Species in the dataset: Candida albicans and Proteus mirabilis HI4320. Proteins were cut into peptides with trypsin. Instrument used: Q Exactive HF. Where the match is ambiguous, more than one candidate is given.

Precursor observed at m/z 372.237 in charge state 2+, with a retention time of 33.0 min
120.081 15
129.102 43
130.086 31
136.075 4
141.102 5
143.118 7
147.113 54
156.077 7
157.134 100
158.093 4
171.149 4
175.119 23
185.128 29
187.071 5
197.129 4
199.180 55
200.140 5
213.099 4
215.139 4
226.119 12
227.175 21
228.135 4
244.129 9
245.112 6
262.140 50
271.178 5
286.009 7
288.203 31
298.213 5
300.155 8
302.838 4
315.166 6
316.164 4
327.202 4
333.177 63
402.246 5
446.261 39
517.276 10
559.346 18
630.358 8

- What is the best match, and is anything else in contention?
  ALIIADK [very likely]

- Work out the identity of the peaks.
  129.10 (y1-H2O), 130.09 (y1-NH3), 147.11 (y1), 157.13 (a2), 185.13 (b2), 187.07 (int. AD), 199.18 (int. LI-CO), 227.18 (int. LI), 244.13 (y2-H2O), 245.11 (y2-NH3), 262.14 (y2), 298.21 (b3), 300.16 (int. IAD), 315.17 (y3-H2O), 333.18 (y3), 446.26 (y4), 559.35 (y5)